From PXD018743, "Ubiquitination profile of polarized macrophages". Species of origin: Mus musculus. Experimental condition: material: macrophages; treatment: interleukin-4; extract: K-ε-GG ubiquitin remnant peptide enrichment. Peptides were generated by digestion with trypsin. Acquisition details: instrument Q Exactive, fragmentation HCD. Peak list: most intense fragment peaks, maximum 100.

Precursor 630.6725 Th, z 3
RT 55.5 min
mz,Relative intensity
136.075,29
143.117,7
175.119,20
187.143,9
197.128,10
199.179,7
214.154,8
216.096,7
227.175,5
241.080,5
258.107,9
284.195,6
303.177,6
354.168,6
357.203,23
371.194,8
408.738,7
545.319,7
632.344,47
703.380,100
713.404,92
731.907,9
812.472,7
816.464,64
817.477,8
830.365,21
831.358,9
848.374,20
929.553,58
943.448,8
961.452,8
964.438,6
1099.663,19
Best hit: QLEEYQGILLASK[GG]QR
Probability: 98%
Alternatives: -
Chemical formula: C82H136N24O27 | Mass error: -2.6 ppm | Share of listed intensity explained: 71% | Bonds covered: 10 of 14 | Source protein: Protein phosphatase Slingshot homolog 2 (Ssh2, Q5SW75) | Position in protein: 438-452 | Protein's organism: Mus musculus | Precursor neutral mass: 1888.996 Da | Order taken from the database: Q1-E3, E4-Q6
Identified fragments: 175.12 y1 +R | 303.18 y2 +Q | 545.32 y3 +K[GG] | 632.34 y4 +S | 703.38 y5 +A | 816.46 y6 +L | 408.74 y6++ | 929.55 y7 +L | 1099.66 y9 +GI | 371.19 b3 +QLE | 848.37 b7 | 961.45 b8 +I | 354.17 b3-NH3 | 830.37 b7-H2O | 831.36 b7-NH3 | 943.45 b8-H2O | 214.15 a2 | 199.18 int. IL-CO | 227.18 int. IL | 284.20 int. GIL | 136.08 imm. Y